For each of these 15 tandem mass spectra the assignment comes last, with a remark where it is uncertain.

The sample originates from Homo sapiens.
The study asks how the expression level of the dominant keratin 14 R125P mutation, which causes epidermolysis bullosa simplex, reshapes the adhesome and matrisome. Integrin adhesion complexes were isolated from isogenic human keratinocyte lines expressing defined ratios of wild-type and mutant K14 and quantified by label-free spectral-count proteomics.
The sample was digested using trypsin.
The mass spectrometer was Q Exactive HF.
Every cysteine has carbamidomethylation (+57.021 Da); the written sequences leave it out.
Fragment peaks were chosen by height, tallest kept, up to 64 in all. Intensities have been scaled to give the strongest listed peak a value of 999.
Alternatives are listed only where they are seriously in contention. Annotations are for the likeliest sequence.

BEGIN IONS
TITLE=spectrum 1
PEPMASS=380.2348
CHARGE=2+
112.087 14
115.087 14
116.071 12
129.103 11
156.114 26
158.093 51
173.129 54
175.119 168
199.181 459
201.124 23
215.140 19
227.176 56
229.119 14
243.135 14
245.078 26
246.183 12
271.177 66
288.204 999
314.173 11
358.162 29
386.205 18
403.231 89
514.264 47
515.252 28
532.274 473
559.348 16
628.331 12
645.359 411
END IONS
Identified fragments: none made
Possible identities: none found

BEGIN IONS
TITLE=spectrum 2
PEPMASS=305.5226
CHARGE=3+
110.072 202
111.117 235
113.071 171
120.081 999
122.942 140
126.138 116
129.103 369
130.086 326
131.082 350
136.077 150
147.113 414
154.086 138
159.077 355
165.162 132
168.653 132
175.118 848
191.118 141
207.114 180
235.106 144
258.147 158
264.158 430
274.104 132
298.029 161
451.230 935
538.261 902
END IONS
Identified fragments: none made
Possible identities: not identified

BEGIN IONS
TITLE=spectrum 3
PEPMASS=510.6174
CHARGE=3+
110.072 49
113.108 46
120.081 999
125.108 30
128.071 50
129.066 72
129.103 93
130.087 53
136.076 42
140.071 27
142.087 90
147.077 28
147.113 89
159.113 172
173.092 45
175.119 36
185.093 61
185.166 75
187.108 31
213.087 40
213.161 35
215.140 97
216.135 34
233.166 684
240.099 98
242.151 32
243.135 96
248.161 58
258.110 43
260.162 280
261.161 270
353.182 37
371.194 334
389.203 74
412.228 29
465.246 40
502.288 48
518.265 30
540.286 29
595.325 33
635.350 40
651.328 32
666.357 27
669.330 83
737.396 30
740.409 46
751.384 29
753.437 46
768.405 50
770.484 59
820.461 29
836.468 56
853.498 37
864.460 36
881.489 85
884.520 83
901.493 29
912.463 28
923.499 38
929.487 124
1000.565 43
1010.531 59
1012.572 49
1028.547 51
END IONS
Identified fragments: none made
Possible identities: no confident match

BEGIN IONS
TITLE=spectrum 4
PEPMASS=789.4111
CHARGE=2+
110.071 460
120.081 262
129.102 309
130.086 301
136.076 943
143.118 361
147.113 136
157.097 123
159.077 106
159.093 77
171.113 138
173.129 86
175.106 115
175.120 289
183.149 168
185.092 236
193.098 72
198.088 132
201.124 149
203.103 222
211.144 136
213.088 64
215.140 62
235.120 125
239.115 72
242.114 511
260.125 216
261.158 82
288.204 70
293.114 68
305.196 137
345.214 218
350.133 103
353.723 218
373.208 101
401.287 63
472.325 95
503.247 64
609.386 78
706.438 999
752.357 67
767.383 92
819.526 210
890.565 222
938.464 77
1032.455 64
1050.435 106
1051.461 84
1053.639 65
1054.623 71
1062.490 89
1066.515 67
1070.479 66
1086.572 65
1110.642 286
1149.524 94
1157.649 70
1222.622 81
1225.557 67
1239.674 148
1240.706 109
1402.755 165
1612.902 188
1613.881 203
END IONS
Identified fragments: 136.076: immonium Y, 175.120: y1, 215.140: a2, 752.357: y6, 938.464: y8, 1066.515: y9, 1222.622: y11
Possible identities:
  LEIGVQSVYEDVAR (confidence 55%)

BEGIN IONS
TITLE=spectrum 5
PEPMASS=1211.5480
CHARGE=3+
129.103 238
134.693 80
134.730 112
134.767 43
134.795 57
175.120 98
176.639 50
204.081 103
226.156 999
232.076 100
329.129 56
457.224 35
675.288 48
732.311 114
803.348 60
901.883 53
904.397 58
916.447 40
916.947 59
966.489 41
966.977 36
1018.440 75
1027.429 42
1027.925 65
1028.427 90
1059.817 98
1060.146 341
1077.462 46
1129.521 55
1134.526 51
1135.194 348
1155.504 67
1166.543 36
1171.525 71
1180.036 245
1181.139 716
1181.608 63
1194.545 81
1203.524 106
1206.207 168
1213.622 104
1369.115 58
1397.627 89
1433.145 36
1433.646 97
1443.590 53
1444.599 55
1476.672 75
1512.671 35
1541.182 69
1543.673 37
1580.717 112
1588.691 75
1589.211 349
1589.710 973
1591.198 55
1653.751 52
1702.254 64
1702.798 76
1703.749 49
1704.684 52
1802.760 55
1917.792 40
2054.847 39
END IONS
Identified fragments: 175.120: y1, 204.081: a2, 232.076: b2, 329.129: b3, 457.224: b4, 675.288: y5, 732.311: y6, 803.348: y7, 904.397: y8, 916.447: b19^2+, 916.947: b19^2+ M+1, 1018.440: y9, 1027.429: y17^2+, 1027.925: y17^2+ M+1, 1028.427: y17^2+ M+2, 1134.526: y32^3+, 1155.504: y10, 1166.543: b23-H2O^2+, 1443.590: y12, 1444.599: y12 M+1
Possible identities:
  CAPKPGASAGPSTAVQVHDVCVCQHNTAGPNCER (confidence 90%)

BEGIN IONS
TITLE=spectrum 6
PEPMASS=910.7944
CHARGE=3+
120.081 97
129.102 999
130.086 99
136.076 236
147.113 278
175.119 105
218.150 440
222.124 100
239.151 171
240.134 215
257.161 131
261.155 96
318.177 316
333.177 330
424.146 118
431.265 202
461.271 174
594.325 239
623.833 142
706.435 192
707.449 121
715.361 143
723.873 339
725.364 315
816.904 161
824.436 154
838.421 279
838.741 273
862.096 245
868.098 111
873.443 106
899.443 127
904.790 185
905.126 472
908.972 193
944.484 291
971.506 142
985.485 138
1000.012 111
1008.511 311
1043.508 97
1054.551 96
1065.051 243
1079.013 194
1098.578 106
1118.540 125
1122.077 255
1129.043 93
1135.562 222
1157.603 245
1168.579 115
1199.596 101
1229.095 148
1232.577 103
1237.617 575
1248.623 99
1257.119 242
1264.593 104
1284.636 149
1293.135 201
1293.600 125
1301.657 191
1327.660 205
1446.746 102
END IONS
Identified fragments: 120.081: immonium F, 175.119: y1, 240.134: b4^2+, 715.361: y12-H2O^2+, 816.904: b15^2+, 873.443: b16^2+, 904.790: precursor-H2O^3+, 905.126: precursor-NH3^3+, 908.972: b17^2+, 985.485: y8, 1065.051: b20-NH3^2+, 1098.578: b10
Possible identities:
  DLLHFSSQVAQGMAFLASKNCIHR (confidence 60%)

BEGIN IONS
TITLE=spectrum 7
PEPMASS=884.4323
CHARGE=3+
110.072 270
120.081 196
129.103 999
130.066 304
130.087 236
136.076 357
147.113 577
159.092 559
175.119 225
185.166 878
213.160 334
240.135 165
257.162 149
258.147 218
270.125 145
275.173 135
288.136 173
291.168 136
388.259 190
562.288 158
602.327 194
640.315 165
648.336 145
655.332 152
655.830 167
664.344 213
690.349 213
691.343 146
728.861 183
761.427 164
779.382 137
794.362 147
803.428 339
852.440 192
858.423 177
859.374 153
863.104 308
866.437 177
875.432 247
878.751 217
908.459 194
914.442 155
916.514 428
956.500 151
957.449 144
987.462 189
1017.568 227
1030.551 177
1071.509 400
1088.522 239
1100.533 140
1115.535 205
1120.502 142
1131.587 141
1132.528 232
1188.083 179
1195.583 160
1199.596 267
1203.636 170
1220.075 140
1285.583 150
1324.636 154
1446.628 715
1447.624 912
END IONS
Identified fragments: 129.103: y1-H2O, 130.087: y1-NH3, 147.113: y1, 159.092: immonium W, 185.166: a2, 213.160: b2, 257.162: y2-H2O, 258.147: y2-NH3, 275.173: y2, 388.259: y3, 648.336: y5, 655.332: b11-H2O^2+, 655.830: b11-NH3^2+, 664.344: b11^2+, 728.861: b12^2+, 761.427: y6, 779.382: b13^2+, 863.104: precursor-CH4SO^3+, 878.751: precursor-NH3^3+, 908.459: y7, 1030.551: y8-CH4SO, 1071.509: b9, 1131.587: y9-CH4SO, 1132.528: b18^2+, 1195.583: y9, 1199.596: b10, 1220.075: y19^2+, 1324.636: y10
Possible identities:
  VIETNRENDKQETWM(ox)LMELQK (confidence 98%)

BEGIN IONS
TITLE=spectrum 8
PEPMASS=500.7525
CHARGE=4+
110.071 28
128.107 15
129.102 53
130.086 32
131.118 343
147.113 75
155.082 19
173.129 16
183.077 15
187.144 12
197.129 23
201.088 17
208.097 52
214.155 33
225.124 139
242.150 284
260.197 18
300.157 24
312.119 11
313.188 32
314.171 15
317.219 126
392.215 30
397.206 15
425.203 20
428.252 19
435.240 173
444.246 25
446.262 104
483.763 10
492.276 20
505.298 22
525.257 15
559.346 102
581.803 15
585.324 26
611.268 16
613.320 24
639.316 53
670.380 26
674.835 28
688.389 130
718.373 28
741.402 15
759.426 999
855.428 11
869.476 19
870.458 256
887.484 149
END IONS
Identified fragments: 110.071: immonium H, 129.102: y1-H2O, 130.086: y1-NH3, 147.113: y1, 392.215: y4, 505.298: y5, 525.257: b10^2+, 581.803: b11^2+, 639.316: b12^2+, 674.835: b13^2+, 887.484: y9-CH4SO
Possible identities:
  DGLHGIQRGDIDAM(ox)ISSAK (confidence 90%)

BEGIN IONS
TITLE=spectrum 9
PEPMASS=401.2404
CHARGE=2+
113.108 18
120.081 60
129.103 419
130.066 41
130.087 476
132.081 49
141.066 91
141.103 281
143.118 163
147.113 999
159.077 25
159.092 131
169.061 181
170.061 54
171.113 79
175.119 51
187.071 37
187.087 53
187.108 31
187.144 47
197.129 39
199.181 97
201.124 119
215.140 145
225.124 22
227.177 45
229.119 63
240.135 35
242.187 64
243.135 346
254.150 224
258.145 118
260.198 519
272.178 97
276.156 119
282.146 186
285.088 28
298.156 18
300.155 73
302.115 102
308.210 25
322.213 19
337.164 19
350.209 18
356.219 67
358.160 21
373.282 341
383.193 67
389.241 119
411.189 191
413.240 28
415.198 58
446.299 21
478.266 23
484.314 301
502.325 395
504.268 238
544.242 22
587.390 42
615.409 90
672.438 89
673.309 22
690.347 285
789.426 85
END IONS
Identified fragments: 129.103: y1-H2O, 130.087: y1-NH3, 143.118: int GL-CO, 147.113: y1, 159.077: a2, 169.061: b2-H2O, 171.113: int GL, 187.071: b2, 199.181: int LL-CO, 215.140: int LE-CO, 225.124: int LE-H2O, 227.177: int LL, 242.187: y2-H2O, 243.135: int LE, 260.198: y2, 282.146: b3-H2O, 300.155: b3, 308.210: y5^2+, 356.219: int LEL, 373.282: y3, 411.189: b4-H2O, 413.240: int GLEL, 484.314: y4-H2O, 502.325: y4, 615.409: y5
Possible identities:
  EGLELLK (confidence 95%)

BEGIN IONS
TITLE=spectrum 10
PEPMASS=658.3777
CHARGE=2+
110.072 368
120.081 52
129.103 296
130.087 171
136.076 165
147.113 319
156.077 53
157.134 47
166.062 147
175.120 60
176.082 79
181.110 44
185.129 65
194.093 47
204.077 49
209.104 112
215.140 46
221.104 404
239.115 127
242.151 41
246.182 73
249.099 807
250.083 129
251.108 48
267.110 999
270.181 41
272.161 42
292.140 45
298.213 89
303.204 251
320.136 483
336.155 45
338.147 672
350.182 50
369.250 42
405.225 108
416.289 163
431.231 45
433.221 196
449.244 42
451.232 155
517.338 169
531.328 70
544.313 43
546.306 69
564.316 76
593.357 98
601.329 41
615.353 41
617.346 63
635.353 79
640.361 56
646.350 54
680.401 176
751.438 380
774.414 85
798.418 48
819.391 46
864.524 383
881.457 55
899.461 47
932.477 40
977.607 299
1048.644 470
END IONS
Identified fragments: none made
Possible identities: no peptide assigned

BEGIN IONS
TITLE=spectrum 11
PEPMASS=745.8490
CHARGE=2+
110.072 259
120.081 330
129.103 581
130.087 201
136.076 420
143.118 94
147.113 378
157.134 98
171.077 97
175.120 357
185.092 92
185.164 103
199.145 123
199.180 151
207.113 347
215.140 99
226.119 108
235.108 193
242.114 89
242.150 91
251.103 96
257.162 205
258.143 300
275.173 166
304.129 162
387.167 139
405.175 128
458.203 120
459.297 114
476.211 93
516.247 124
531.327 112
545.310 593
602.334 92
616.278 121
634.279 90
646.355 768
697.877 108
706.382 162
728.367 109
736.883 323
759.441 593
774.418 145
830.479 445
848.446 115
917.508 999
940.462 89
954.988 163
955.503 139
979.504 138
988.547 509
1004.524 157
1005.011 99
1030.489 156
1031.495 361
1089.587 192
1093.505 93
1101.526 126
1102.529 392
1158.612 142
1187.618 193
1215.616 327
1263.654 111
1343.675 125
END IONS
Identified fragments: none made
Possible identities: unknown

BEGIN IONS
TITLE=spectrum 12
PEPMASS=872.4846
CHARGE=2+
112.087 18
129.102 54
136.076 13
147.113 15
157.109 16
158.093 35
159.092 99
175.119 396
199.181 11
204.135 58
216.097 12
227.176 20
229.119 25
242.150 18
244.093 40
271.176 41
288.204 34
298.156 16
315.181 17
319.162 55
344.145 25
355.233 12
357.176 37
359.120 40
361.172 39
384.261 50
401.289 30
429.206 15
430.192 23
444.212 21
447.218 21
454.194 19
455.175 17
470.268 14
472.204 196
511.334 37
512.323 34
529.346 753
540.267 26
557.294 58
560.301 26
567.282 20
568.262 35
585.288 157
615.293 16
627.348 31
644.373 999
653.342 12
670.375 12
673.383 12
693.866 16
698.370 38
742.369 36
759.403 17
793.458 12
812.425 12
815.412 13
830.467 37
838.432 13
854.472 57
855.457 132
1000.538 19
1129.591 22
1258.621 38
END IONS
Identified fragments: none made
Possible identities: unknown

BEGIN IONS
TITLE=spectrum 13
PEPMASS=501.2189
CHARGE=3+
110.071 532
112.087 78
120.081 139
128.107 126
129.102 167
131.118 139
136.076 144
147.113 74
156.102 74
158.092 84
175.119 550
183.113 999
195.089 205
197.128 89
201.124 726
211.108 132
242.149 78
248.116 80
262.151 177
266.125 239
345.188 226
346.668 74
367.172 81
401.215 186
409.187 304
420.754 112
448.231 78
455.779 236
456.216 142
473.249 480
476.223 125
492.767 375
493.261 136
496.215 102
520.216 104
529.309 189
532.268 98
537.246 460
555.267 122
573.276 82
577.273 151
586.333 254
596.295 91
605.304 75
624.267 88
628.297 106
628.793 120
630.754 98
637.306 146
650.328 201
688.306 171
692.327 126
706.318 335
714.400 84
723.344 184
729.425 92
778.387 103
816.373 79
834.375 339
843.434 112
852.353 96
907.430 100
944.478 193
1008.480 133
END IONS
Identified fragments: none made
Possible identities: no peptide assigned

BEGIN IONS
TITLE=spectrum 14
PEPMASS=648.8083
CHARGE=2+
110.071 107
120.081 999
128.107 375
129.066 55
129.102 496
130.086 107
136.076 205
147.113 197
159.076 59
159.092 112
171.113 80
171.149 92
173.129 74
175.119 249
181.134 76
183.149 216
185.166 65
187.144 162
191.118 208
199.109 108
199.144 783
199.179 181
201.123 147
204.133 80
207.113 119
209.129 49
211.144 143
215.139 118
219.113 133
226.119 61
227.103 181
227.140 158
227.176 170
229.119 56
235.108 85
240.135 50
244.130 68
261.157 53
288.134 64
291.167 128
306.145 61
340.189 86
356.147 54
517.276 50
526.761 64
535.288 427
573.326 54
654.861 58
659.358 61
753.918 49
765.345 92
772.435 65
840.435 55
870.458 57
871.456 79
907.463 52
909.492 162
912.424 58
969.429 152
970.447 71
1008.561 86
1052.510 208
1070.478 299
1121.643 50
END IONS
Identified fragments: none made
Possible identities: none found

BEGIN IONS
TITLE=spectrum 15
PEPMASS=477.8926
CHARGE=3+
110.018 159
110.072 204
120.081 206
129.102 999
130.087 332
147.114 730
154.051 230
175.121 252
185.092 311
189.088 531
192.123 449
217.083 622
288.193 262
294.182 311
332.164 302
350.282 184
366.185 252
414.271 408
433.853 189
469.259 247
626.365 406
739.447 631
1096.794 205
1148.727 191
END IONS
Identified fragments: none made
Possible identities: none found